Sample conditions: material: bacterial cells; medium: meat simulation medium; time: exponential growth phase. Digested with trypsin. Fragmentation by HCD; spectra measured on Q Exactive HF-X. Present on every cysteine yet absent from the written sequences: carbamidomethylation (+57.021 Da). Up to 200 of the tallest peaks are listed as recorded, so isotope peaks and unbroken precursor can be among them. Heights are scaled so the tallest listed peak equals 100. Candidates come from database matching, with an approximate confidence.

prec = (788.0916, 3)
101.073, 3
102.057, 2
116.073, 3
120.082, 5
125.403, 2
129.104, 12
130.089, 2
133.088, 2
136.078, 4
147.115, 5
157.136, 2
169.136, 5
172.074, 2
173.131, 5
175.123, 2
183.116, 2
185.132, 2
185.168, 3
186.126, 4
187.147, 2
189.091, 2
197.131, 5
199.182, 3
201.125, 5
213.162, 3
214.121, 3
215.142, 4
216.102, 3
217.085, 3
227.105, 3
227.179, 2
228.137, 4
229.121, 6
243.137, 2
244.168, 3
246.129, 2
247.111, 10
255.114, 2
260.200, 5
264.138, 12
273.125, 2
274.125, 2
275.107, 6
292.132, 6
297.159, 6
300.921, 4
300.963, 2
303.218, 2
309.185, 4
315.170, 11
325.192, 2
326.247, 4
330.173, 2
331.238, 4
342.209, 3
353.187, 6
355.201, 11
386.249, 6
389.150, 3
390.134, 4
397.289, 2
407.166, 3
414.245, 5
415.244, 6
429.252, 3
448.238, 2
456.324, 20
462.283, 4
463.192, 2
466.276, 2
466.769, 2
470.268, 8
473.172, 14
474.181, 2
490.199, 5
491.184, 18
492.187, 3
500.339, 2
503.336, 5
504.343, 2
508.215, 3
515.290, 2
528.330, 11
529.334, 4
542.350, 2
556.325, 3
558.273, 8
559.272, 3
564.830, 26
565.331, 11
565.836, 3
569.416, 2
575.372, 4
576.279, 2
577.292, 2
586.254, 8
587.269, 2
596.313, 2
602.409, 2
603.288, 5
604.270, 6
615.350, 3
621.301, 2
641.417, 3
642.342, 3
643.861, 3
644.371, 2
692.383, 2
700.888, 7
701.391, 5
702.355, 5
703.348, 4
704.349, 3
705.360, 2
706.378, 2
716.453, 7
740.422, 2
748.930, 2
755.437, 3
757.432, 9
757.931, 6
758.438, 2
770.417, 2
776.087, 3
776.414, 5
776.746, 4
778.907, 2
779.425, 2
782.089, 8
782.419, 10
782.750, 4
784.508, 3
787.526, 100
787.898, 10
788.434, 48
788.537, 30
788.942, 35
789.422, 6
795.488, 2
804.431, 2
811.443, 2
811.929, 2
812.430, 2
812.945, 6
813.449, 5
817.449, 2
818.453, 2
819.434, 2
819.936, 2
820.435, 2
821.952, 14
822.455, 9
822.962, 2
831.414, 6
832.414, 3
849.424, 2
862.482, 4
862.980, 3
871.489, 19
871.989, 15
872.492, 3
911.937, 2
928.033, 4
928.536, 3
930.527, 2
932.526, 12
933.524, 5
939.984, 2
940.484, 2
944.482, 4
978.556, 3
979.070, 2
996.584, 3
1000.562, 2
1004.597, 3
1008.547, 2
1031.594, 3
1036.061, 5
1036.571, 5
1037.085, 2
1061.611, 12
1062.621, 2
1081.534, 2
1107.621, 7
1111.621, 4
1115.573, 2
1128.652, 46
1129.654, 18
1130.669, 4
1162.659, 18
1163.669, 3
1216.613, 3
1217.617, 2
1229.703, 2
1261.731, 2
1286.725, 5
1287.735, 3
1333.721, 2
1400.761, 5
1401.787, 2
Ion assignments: a1 at 101.073, imm. E at 102.057, y1-18 at 129.104, y1-17 at 130.089, imm. Y at 136.078, y1 at 147.115, int(PV-28) at 169.136, int(NG) at 172.074, int(IV-28) at 185.168, int(NV-28) at 186.126, int(TI-28) at 187.147, int(DT-28) at 189.091, int(PV) at 197.131, int(IV) at 213.162, int(NV) at 214.121, int(TI) at 215.142, int(DT) at 217.085, int(IN) at 228.137, int(VE) at 229.121, int(EI) at 243.137, int(NGT-18) at 255.114, a2 at 264.138, int(NGT) at 273.125, b2-18 at 274.125, b2-17 at 275.107, b2 at 292.132, y2 at 303.218, int(IVE) at 342.209, int(GTPV) at 355.201, b3-18 at 389.150, b3-17 at 390.134, b3 at 407.166, y8^2 at 466.769, b4-18 at 490.199, b4-17 at 491.184, b4-17 13C at 492.187, y4 at 503.336, y4 13C at 504.343, b4 at 508.215, y10-17^2 at 556.325, y10^2 at 564.830, y10^2 13C at 565.331, y10^2 13C2 at 565.836, y5 at 602.409, b5-18 at 603.288, b5-17 at 604.270, y11^2 at 615.350, b5 at 621.301, y12^2 at 643.861, y13-17^2 at 692.383, y13^2 at 700.888, y13^2 13C at 701.391, b6-18 at 702.355, b6-17 at 703.348, b6-17 13C at 704.349, y6 at 716.453, y14^2 at 757.432, y14^2 13C at 757.931, y14^2 13C2 at 758.438, prec-18^3 at 782.089, prec-18^3 13C at 782.419, prec-18^3 13C2 at 782.750, y15-18^2 at 812.945, y15-18^2 13C at 813.449, y15^2 at 821.952, y15^2 13C at 822.455, y15^2 13C2 at 822.962, y16-18^2 at 862.482, y16-18^2 13C at 862.980, y16^2 at 871.489, y16^2 13C at 871.989, y16^2 13C2 at 872.492, y17^2 at 928.033, y17^2 13C at 928.536, y8 at 932.526, y8 13C at 933.524, b8-18 at 944.482, y18^2 at 978.556, y9 at 1031.594, y19^2 at 1036.061, y19^2 13C at 1036.571, y10-17 at 1111.621, y10 at 1128.652, y10 13C at 1129.654, b11-18 at 1216.613, b11-18 13C at 1217.617, y11 at 1229.703, y12 at 1286.725, y12 13C at 1287.735, y13 at 1400.761
Call: QYDTIVEINGTPVTDNVSLRK
Assignment confidence: firm
Modifications: none
Calculated monoisotopic mass: 2361.2176 Da
Precursor error: +15.0 ppm
Matched intensity: 46%
Bonds covered: 17 of 20
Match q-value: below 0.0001
Likely co-fragmented peptide: VTNVTGGYSQIPVLK (2+), giving b2 at 201.125, y2 at 260.200, b3 at 315.170, y4 at 456.324, b5 at 515.290, y7 at 784.508, y9 at 1004.597, y10 at 1061.611, y11 at 1162.659, y12 at 1261.731